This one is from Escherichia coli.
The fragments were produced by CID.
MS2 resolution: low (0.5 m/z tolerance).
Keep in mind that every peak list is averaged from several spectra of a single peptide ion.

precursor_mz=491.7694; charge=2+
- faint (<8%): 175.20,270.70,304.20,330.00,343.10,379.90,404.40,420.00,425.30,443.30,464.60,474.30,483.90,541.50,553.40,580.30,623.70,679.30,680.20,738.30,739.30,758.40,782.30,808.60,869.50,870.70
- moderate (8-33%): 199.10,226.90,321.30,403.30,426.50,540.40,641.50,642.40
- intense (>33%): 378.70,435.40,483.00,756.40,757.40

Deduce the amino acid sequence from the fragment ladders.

The 2+ precursor ion, m/z 491.7694, has neutral mass 981.524 Da.

y ladder from the C-terminus, baseline water + proton = 19.018:
y1 175.20: +156.18 = R
y2 304.20: +129.00 = E
y3 403.30: +99.10 = V
y4 540.40: +137.10 = H
y5 641.50: +101.10 = T
y6 756.40: +114.90 = D
y7 869.50: +113.10 = L/I
Delta (MH+ - last y): 113.03 = L/I

b series, N-terminal end first, starting from the mass of a proton (1.007):
b 443.30: +442.29 = residues not identified by this step
b 580.30: +137.00 = H
b 679.30: +99.00 = V
b 808.60: +129.30 = E
Last b ion to MH+ minus water: 155.92 = R

The matched peptide is ILDTHVER, calculated mass 981.524 Da. The mass differences alone cannot distinguish L from I.

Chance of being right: 99%
Annotation: 175.20 (y1), 199.10 (a2), 270.70 (y4++), 304.20 (y2), 321.30 (y5++), 378.70 (y6++), 403.30 (y3), 404.40 (y3 isotope), 425.30 (b4-H2O), 426.50 (y7-H2O++), 435.40 (y7++), 443.30 (b4), 483.00 (precursor-H2O++), 540.40 (y4), 541.50 (y4 isotope), 580.30 (b5), 641.50 (y5), 642.40 (y5 isotope), 679.30 (b6), 756.40 (y6), 757.40 (y6 isotope), 808.60 (b7), 869.50 (y7)